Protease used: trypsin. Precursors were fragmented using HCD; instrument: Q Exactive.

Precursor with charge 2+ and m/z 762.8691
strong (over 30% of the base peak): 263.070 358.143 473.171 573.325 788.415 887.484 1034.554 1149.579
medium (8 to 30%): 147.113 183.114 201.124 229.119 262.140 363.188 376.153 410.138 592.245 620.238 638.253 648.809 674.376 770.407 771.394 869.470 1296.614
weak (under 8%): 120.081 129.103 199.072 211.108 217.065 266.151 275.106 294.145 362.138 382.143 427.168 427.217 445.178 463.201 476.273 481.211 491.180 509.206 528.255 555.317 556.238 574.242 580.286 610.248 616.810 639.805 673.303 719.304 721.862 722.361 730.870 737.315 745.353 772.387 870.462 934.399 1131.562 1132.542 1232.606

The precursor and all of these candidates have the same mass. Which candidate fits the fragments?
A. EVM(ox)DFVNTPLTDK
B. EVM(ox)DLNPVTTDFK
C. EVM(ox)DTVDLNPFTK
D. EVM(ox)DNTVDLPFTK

The answer is A, EVM(ox)DFVNTPLTDK. Matched b and y ions per candidate: 17 for A, 8 for B, 8 for C and 8 for D.

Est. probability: 0.99
What each peak is: {"y1": 147.11, "y2": 262.14, "y3": 363.19, "y4": 476.27, "y5": 573.33, "y6": 674.38, "y7": 788.42, "y8": 887.48, "y9": 1034.55, "y10": 1149.58, "y11": 1296.61, "y11^2": 648.81, "b2": 229.12, "b3": 376.15, "b4": 491.18, "b5": 638.25, "b6": 737.32, "y1-H2O": 129.10, "y5-H2O": 555.32, "y7-H2O": 770.41, "y7-NH3": 771.39, "y8-H2O": 869.47, "y8-NH3": 870.46, "y10-H2O": 1131.56, "y10-NH3": 1132.54, "y11-CH4SO^2": 616.81, "y11-H2O^2": 639.81, "b2-H2O": 211.11, "b3-H2O": 358.14, "b4-H2O": 473.17, "b5-H2O": 620.24, "b6-H2O": 719.30, "b8-H2O": 934.40, "a2": 201.12, "prec-CH4SO^2": 730.87, "internal-M(ox)D": 263.07, "internal-VM(ox)D": 362.14, "internal-M(ox)DF": 410.14, "internal-PLTD": 427.22, "internal-VM(ox)DF": 509.21, "imm. F": 120.08}